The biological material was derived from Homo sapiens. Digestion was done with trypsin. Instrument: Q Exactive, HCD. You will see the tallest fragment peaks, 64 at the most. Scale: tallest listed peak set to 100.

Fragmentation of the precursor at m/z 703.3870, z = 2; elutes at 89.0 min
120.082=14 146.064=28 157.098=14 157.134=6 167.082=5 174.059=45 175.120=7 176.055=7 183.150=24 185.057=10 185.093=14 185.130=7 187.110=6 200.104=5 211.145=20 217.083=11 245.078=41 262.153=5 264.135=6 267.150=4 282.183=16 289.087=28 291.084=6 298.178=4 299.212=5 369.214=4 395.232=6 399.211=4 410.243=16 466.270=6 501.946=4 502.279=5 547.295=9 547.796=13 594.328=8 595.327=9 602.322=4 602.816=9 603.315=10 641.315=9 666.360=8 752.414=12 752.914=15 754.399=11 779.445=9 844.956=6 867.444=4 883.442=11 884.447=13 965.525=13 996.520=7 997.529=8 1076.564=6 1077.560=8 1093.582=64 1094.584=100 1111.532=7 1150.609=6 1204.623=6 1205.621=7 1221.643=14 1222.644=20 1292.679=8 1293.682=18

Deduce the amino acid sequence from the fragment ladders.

The 2+ precursor ion, m/z 703.3870, has neutral mass 1404.759 Da.

y ions: C-terminus first, starting mass water plus a proton (19.018):
y1 175.120: +156.102 = R
y2 262.153: +87.033 = S
y3 399.211: +137.058 = H
y5 641.315: +242.104 = a gap (could be N + Q, in either order)
y6 754.399: +113.084 = L/I
y7 883.442: +129.043 = E
y8 996.520: +113.078 = L/I
y9 1093.582: +97.062 = P
y10 1221.643: +128.061 = Q
y11 1292.679: +71.036 = A
From: last y ion; to: whole peptide (MH+); difference: 113.09 = L/I

Starting from a proton (1.007), the b series reads from the N-terminus:
b2 185.130: +184.123 = a gap (could be A + L/I, in either order)
b4 410.243: +225.113 = a gap (could be P + Q, in either order)

So far the sequence reads LAQPLEL[242.104 Da]HSR, with masses in place of the unread parts. L = Leu or Ile.

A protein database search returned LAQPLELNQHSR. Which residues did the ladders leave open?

242.104 = NQ (calculated 242.102)
Total: 1404.747 Da calculated, 1404.759 Da from the precursor.

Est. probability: 0.99
Fragment matches: 1093.58: y9, 1222.64: y10 13C, 410.24: b4, 1221.64: y10, 754.40: y6, 883.44: y7, 603.32: y10-NH3++ 13C, 641.32: y5, 547.30: y9++, 602.82: y10-NH3++, 1077.56: y9-NH3 13C, 1292.68: y11, 997.53: y8 13C, 996.52: y8, 1205.62: y10-NH3 13C, 175.12: y1, 185.13: b2, 157.13: a2, 1076.56: y9-NH3, 1204.62: y10-NH3, 262.15: y2, 399.21: y3, 602.32: y10-H2O++